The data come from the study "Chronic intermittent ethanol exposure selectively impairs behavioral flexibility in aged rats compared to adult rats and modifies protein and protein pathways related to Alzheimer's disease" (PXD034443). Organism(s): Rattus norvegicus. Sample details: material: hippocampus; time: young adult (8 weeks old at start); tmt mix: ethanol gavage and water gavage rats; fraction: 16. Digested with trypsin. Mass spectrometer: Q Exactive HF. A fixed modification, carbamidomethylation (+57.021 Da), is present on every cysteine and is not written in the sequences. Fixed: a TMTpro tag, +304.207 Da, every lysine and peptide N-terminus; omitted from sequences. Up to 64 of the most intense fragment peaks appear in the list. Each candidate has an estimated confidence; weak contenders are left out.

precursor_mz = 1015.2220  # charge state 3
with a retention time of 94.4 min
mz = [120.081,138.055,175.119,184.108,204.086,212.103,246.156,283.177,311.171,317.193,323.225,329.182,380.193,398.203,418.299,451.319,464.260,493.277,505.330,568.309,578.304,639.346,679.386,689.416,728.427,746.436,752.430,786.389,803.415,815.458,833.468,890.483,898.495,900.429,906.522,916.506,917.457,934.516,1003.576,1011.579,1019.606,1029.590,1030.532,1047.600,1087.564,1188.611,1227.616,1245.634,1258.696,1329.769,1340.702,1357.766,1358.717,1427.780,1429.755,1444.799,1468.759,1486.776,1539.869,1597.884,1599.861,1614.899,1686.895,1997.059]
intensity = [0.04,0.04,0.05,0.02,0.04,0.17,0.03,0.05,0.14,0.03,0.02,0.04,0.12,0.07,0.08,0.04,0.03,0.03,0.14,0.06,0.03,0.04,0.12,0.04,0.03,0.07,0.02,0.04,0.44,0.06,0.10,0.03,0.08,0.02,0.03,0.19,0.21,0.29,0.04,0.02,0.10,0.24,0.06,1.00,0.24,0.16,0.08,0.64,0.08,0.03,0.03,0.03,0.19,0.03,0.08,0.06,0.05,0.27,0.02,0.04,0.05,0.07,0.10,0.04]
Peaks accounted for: b8 at 1047.60; y12 at 1245.63; y7 at 803.42; b7 at 934.52; y15 at 1486.78; y10 at 1087.56; b8-H2O at 1029.59; y8 at 917.46; b7-H2O at 916.51; y13 at 1358.72; PN internal at 212.10; y11 at 1188.61; PNV internal at 311.17; b2 at 505.33; y17 at 1686.90; b6 at 833.47; a8 at 1019.61; b10 at 1258.70; y12-H2O at 1227.62; y14 at 1429.76; b1 at 418.30; PNVS internal at 398.20; b14 at 1614.90; b5 at 746.44; b12 at 1444.80; b6-H2O at 815.46; PNVSLG internal at 568.31; y1 at 175.12; y15-H2O at 1468.76; y16 at 1599.86; b4 at 689.42; y7-NH3 at 786.39; immonium F at 120.08; b14-NH3 at 1597.88; SLGA internal at 329.18; y20 at 1997.06; b5-H2O at 728.43; y4 at 464.26; b11 at 1357.77; y3 at 317.19; y5 at 578.30; a11 at 1329.77; b12-NH3 at 1427.78; y13-H2O at 1340.70; a7 at 906.52; y2 at 246.16; y8-NH3 at 900.43; PN-CO internal at 184.11; b13-H2O at 1539.87
Possible peptides:
* LSPSGSTLPNVSLGAIGTGLNPQNFAAR: confident, 99%
Mods: only the fixed ones
Precursor error: +0.6 ppm
Backbone bonds with an ion: 23 of 27
Taxon: Rattus norvegicus
Observed mass: 3042.644 Da
Order not shown by the fragments: P3-S4, P9-N10, G19-L20, P22-Q23